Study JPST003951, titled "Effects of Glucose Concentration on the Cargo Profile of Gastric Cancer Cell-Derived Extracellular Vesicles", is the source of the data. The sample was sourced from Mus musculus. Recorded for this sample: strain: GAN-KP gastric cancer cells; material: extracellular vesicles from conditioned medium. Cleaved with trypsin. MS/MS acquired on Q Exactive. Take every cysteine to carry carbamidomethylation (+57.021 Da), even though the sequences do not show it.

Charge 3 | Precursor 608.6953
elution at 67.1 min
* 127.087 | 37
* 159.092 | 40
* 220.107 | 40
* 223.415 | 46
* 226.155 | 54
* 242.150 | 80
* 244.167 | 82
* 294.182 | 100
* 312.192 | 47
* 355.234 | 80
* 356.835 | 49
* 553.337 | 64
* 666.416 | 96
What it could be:
1. QLLPTLLQGPSIFTAPK (confidence 0.90)
Mods: none; Mass error: +4.6 ppm; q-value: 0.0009; Protein match: Putative helicase MOV-10 (Mov10, P23249); Location: 303-319; Organism: Mus musculus; Residues whose order the peaks leave open: Q1-L2, P4-T5, L7-A15, P16-K17
Fragment assignments: 294.18 = internal-LPT-H2O | 666.42 = b6 | 244.17 = y2 | 355.23 = b3 | 242.15 = b2 | 553.34 = b5 | 226.16 = y2-H2O | 312.19 = internal-LPT